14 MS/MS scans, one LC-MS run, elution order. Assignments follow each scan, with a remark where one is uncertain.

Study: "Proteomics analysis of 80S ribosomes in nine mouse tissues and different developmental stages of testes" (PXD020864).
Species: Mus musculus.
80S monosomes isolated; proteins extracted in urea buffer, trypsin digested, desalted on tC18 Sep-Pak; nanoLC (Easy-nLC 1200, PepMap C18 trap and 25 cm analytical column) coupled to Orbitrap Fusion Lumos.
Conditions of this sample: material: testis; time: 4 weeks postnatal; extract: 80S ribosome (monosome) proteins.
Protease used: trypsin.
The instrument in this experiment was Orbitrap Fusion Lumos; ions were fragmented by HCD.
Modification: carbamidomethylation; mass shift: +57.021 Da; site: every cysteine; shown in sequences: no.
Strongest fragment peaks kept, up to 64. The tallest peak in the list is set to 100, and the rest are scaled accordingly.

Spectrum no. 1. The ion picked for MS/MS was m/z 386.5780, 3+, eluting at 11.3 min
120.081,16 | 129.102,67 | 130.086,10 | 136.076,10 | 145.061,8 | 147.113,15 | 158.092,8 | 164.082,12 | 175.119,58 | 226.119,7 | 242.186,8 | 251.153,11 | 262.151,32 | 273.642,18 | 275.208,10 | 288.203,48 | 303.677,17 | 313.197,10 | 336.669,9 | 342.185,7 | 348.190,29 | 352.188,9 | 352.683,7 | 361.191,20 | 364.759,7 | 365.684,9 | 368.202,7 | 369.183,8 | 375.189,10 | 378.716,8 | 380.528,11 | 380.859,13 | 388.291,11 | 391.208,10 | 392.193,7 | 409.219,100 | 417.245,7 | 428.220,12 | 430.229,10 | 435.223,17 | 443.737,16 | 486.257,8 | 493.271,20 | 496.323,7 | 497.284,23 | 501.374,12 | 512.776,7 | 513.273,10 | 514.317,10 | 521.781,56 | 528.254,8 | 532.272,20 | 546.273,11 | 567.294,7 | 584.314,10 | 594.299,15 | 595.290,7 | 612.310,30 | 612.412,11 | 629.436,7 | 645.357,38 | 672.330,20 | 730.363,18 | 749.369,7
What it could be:
1. TKEAVQLLKK (confidence 0.90)
Modified residues: none
Theoretical neutral mass: 1156.7180 Da
Intensity explained: 15%
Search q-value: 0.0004
Organism: Mus musculus
Residues the ladder does not order: T1-A4
Peak annotations: 129.102 is y1-H2O | 147.113 is y1 | 501.374 is y4 | 388.291 is y3 | 612.412 is y5-NH3 | 430.229 is b4 | 130.086 is y1-NH3 | 275.208 is y2 | 629.436 is y5 | 364.759 is y6 2+

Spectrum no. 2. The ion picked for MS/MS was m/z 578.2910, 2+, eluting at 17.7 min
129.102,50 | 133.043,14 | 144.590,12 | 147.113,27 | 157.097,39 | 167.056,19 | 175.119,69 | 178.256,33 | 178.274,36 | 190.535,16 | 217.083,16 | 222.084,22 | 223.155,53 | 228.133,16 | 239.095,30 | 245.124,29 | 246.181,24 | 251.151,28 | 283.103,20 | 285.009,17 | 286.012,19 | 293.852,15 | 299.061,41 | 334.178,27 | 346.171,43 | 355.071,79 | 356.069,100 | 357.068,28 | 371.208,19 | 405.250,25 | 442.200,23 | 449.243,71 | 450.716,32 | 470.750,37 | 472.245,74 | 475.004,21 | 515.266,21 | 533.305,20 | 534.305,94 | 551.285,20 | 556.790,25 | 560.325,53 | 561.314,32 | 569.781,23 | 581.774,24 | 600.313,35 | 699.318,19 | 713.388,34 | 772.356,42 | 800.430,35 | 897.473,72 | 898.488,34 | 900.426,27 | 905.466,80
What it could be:
1. GSNPSLQPEAR (confidence 0.99)
Modified residues: none
Theoretical neutral mass: 1154.5680 Da
Intensity explained: 22%
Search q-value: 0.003
Residues the ladder does not order: G1-N3, P8-A10
Peak annotations: 472.245 is y4 | 897.473 is y8 | 449.243 is y8 2+ | 175.119 is y1 | 800.430 is y7 | 600.313 is y5 | 713.388 is y6 | 569.781 is p-NH3 2+

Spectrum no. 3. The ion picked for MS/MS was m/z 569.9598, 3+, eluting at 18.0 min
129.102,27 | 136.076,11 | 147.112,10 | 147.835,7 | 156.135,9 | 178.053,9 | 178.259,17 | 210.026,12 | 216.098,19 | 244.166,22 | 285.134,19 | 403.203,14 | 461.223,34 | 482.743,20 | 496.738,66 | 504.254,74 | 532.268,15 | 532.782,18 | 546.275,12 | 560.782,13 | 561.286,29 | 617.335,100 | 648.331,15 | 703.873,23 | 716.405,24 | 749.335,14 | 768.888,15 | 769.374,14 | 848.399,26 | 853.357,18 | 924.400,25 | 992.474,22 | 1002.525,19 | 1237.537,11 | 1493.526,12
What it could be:
1. FHQLHGSNAVITNGGR (confidence 0.90)
Modified residues: none
Theoretical neutral mass: 1706.8601 Da
Intensity explained: 53%
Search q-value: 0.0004
Organism: Mus musculus
Residues the ladder does not order: F1-H2, L4-N8, N13-R16
Peak annotations: 617.335 is y6 | 504.254 is y5 | 496.738 is b9 2+ | 461.223 is b8 2+ | 716.405 is y7 | 703.873 is y14-NH3 2+ | 992.474 is b9 | 216.098 is internal TN | 285.134 is b2 | 648.331 is y13 2+ | 403.203 is y4 | 546.275 is b10 2+

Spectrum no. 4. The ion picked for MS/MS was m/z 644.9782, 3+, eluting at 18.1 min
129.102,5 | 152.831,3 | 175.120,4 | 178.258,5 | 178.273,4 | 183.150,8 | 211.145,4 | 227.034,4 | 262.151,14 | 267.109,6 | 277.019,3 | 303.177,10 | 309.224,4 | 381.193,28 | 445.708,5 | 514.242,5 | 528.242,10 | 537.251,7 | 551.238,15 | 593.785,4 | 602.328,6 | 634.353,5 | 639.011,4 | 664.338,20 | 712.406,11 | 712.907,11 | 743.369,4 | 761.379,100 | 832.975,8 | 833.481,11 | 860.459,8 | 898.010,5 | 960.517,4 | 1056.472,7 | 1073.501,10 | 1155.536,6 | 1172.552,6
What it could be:
1. QNKPAGSSSSEVPLSSDSR (confidence 0.90)
Modified residues: none
Theoretical neutral mass: 1931.9185 Da
Intensity explained: 67%
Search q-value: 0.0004
Organism: Mus musculus
Residues the ladder does not order: Q1-E11, S15-D17
Peak annotations: 761.379 is y7 | 381.193 is y7 2+ | 664.338 is y6 | 551.238 is y5 | 262.151 is y2 | 528.242 is b11-H2O 2+ | 1073.501 is b11 | 860.459 is y8 | 183.150 is internal PL-CO | 1056.472 is b11-NH3 | 537.251 is b11 2+ | 1172.552 is b12 | 1155.536 is b12-NH3 | 175.120 is y1 | 743.369 is y7-H2O | 211.145 is internal PL

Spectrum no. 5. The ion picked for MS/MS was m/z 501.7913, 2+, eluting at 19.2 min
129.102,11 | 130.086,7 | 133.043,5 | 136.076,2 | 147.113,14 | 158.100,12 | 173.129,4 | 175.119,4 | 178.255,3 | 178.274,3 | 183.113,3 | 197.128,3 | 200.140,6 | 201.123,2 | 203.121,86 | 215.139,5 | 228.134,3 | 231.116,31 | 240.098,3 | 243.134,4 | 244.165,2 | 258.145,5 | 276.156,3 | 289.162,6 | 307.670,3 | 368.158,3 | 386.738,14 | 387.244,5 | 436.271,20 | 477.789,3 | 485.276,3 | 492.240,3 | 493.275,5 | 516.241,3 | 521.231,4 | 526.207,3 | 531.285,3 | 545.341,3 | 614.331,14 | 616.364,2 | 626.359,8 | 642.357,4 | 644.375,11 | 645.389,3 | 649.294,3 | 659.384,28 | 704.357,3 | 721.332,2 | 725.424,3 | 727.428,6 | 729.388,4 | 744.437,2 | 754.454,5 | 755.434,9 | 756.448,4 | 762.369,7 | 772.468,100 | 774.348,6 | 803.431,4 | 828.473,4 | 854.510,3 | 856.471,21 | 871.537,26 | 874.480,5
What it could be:
1. MVINRLEK (confidence 0.99)
Modified residues: none
Theoretical neutral mass: 1001.5692 Da
Intensity explained: 72%
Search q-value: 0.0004
Residues the ladder does not order: R5-L6
Peak annotations: 772.468 is y6 | 203.121 is a2 | 231.116 is b2 | 659.384 is y5 | 871.537 is y7 | 856.471 is b7 | 436.271 is y7 2+ | 147.113 is y1 | 386.738 is y6 2+ | 129.102 is y1-H2O | 755.434 is y6-NH3 | 130.086 is y1-NH3 | 727.428 is b6 | 200.140 is internal IN-CO | 754.454 is y6-H2O | 215.139 is internal LE-CO | 493.275 is p-NH3 2+ | 258.145 is y2-H2O | 243.134 is internal LE | 642.357 is y5-NH3 | 828.473 is a7 | 854.510 is y7-NH3 | 545.341 is y4 | 228.134 is internal IN | 276.156 is y2

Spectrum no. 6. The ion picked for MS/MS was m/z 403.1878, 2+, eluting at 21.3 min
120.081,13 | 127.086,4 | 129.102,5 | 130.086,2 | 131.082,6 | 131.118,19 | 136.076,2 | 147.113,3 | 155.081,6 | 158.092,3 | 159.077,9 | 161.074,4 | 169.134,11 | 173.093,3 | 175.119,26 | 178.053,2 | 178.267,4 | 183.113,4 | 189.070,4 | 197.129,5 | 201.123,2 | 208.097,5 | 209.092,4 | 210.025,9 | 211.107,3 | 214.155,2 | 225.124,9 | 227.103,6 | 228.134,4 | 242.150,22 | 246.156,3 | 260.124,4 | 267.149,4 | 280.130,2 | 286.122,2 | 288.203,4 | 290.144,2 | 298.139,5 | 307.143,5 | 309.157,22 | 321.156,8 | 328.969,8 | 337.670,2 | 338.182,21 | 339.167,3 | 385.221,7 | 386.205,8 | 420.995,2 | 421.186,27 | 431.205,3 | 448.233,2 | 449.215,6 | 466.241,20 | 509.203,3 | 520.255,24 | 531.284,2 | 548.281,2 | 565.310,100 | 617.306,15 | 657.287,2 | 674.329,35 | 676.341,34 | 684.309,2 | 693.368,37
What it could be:
1. MGPVMDR (confidence 0.99)
Modified residues: none
Theoretical neutral mass: 804.3622 Da
Intensity explained: 27%
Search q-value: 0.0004
Organism: Mus musculus
Residues the ladder does not order: none
Peak annotations: 674.329 is y6 | 421.186 is y3 | 175.119 is y1 | 520.255 is y4 | 309.157 is y5 2+ | 617.306 is y5 | 189.070 is b2 | 161.074 is a2 | 158.092 is y1-NH3 | 290.144 is y2 | 286.122 is b3 | 337.670 is y6 2+

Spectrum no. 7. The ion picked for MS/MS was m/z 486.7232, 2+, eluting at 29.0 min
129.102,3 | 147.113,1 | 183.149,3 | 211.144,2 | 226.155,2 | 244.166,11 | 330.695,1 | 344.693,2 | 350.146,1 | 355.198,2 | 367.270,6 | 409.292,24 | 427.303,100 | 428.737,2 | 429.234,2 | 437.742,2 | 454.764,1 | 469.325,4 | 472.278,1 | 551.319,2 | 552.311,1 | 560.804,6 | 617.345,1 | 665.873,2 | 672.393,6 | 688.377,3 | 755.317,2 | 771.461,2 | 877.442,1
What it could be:
1. FSYAEAER (confidence 0.60)
Peak annotations: -
Further peaks fit a co-eluting peptide: KPLPDHVSIVEPK, 3+, precursor 486.95. Ions: 147.113 is y1 | 226.155 is b2 | 244.166 is y2 | 472.278 is y4 | 551.319 is b5 | 672.393 is y6 | 688.377 is b6 | 771.461 is y7

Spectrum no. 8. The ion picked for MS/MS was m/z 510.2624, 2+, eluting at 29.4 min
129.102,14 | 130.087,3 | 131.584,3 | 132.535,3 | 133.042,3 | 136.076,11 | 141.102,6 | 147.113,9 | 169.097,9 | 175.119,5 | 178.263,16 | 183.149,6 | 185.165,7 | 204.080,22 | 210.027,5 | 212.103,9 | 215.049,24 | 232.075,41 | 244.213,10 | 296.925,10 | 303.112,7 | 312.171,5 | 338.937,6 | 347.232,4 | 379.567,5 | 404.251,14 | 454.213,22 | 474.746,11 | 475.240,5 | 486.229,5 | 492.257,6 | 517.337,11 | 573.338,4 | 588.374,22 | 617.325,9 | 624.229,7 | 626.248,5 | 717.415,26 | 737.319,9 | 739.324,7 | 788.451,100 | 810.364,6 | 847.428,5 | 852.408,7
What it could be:
1. ACAEALGSLK (confidence 0.99)
Modified residues: only the fixed ones
Theoretical neutral mass: 1018.5117 Da
Intensity explained: 55%
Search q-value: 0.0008
Residues the ladder does not order: S8-L9
Peak annotations: 788.451 is y8 | 232.075 is b2 | 717.415 is y7 | 588.374 is y6 | 204.080 is a2 | 404.251 is y4 | 129.102 is y1-H2O | 517.337 is y5 | 474.746 is y9 2+ | 147.113 is y1 | 303.112 is b3 | 347.232 is y3 | 130.087 is y1-NH3 | 133.042 is immonium C(cam)

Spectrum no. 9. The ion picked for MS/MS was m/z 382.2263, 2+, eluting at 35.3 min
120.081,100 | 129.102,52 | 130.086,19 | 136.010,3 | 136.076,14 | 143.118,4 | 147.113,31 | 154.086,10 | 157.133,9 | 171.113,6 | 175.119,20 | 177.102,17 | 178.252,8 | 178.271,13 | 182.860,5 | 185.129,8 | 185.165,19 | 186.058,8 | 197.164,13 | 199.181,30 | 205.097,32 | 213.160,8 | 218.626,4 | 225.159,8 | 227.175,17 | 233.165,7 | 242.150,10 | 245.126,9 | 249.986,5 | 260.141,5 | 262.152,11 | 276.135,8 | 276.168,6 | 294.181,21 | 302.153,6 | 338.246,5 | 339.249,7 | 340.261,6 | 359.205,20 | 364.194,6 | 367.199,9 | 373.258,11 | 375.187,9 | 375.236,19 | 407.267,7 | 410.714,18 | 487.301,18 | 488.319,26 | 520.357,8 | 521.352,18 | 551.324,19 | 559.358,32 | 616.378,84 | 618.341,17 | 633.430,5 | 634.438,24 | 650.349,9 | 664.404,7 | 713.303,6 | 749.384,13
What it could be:
1. FGALISR (confidence 0.99)
Modified residues: none
Theoretical neutral mass: 762.4388 Da
Intensity explained: 39%
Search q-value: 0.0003
Organism: Mus musculus
Residues the ladder does not order: none
Peak annotations: 120.081 is immonium F | 616.378 is y6 | 559.358 is y5 | 205.097 is b2 | 488.319 is y4 | 175.119 is y1 | 375.236 is y3 | 177.102 is a2 | 262.152 is y2 | 242.150 is internal GAL | 245.126 is y2-NH3 | 276.135 is b3

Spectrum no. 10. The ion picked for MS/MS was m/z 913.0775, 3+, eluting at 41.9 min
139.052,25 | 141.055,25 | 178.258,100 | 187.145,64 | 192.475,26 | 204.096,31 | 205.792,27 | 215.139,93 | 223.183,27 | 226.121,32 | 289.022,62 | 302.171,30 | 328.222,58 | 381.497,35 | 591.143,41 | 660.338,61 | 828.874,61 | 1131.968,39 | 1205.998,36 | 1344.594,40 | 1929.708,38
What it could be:
1. TLIFESECTPQSQCSTHAPSNTNK (confidence 0.90)
Modified residues: only the fixed ones
Theoretical neutral mass: 2736.2119 Da
Intensity explained: 37%
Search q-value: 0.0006
Organism: Mus musculus
Residues the ladder does not order: T1-L2, E5-T9, P10-S12, Q13-K24
Peak annotations: 215.139 is b2 | 187.145 is a2 | 828.874 is y15 2+ | 328.222 is b3 | 1344.594 is y12 | 1131.968 is y20 2+

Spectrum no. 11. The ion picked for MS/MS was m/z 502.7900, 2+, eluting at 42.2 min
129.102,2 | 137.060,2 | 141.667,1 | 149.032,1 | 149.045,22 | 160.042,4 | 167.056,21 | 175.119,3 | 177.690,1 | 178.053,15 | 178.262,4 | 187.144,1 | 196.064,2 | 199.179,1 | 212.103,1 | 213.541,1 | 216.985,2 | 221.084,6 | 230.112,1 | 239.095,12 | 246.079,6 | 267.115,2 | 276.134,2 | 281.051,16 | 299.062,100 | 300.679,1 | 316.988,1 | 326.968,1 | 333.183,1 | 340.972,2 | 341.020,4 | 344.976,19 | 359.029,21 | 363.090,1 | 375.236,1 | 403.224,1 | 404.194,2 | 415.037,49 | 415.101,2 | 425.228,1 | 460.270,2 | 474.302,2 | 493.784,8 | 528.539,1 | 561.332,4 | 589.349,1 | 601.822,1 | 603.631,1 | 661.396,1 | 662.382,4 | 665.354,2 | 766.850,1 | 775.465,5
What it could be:
1. QTLTSVLSR (confidence 0.90)
Modified residues: none
Theoretical neutral mass: 1003.5662 Da
Intensity explained: 8%
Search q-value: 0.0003
Organism: Mus musculus
Residues the ladder does not order: Q1-T2, L7-S8
Peak annotations: 493.784 is p-H2O 2+ | 775.465 is y7 | 662.382 is y6 | 561.332 is y5 | 175.119 is y1 | 474.302 is y4 | 230.112 is b2 | 375.236 is y3 | 212.103 is b2-H2O

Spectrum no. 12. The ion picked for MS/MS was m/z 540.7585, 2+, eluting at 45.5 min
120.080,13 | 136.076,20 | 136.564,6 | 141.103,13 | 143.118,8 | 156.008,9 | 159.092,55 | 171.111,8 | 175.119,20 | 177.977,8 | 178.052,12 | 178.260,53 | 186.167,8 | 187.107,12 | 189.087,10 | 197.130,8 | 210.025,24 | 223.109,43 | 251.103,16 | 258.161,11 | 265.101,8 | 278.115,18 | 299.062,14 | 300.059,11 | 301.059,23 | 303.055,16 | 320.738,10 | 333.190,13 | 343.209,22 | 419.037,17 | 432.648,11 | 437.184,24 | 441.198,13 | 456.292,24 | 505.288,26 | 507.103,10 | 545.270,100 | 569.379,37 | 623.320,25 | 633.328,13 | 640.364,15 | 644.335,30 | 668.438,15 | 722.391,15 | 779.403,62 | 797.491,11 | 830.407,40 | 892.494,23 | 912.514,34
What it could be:
1. SYWVPDSAR (confidence 0.99)
Modified residues: none
Theoretical neutral mass: 1079.5036 Da
Intensity explained: 35%
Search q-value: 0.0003
Organism: Mus musculus
Residues the ladder does not order: S1-Y2, P5-D6, S7-A8
Peak annotations: 545.270 is y5 | 159.092 is immonium W | 223.109 is a2 | 830.407 is y7 | 644.335 is y6 | 437.184 is b3 | 175.119 is y1 | 136.076 is immonium Y | 251.103 is b2 | 333.190 is y3

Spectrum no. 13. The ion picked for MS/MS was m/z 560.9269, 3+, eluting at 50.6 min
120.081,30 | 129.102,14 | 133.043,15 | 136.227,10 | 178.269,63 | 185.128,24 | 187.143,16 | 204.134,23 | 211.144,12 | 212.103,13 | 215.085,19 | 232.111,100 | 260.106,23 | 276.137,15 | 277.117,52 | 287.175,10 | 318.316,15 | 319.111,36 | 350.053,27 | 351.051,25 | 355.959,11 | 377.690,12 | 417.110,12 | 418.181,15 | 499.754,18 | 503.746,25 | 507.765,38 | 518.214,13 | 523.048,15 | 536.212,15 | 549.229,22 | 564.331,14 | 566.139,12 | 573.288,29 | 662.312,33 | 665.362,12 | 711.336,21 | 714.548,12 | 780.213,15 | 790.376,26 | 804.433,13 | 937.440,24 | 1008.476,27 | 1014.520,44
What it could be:
1. CVFEMPNENDKLGK (confidence 0.90)
Modified residues: only the fixed ones
Theoretical neutral mass: 1679.7647 Da
Intensity explained: 35%
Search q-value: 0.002
Organism: Mus musculus
Residues the ladder does not order: C1-V2, F3-E4, P6-L12, G13-K14
Peak annotations: 232.111 is a2 | 1014.520 is y9 | 507.765 is y9 2+ | 120.081 is immonium F | 573.288 is y10 2+ | 204.134 is y2 | 260.106 is b2 | 711.336 is y12 2+ | 536.212 is b4 | 133.043 is a1 | 129.102 is y1-H2O

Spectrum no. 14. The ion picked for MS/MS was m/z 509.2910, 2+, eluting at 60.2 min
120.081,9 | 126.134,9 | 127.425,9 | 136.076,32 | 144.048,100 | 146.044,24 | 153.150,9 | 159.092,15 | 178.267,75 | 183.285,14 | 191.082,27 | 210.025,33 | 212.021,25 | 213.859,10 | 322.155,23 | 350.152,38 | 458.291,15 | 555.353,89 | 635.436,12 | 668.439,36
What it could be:
1. YWLPPTIK (confidence 0.90)
Modified residues: none
Theoretical neutral mass: 1016.5695 Da
Intensity explained: 41%
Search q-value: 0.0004
Organism: Mus musculus
Residues the ladder does not order: Y1-W2, P5-K8
Peak annotations: 555.353 is y5 | 350.152 is b2 | 668.439 is y6 | 136.076 is immonium Y | 322.155 is a2 | 458.291 is y4 | 159.092 is immonium W